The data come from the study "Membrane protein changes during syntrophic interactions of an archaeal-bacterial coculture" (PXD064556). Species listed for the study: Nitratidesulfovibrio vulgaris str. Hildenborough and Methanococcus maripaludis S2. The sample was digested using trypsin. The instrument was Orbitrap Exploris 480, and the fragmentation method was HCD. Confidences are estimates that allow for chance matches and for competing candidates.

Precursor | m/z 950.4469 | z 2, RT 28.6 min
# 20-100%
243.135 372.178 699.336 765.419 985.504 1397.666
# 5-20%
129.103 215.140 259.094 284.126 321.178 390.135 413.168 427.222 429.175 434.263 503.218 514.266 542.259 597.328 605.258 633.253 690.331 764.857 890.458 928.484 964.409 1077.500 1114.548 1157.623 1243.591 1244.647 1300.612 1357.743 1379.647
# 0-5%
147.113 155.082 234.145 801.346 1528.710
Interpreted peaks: 147.113 y1+, 234.145 y2+, 321.178 y3+, 434.263 y4+, 597.328 y5+, 765.419 y7+, 928.484 y8+, 985.504 y9+, 1114.548 y10+, 1243.591 y11+, 1300.612 y12+, 1397.666 y13+, 699.336 y13++, 1528.710 y14+, 764.857 y14++, 243.135 b2+, 372.178 b3+, 503.218 b4+, 129.103 y1-H2O+, 1379.647 y13-H2O+, 690.331 y13-H2O++, 215.140 a2+, 155.082 int(PG), 259.094 int(EE), 284.126 int(PGE), 390.135 int(EEM), 413.168 int(PGEE), 633.253 int(PGEEGY)
Rank 1: LEEMPGEEGYPAYLSSK, 99%
Mods: none | Molecular formula: C84H126N18O30S | Precursor mass error: +9.7 ppm | Bonds covered: 14 of 16 | Organism: Methanococcus maripaludis | Precursor neutral mass: 1898.879 Da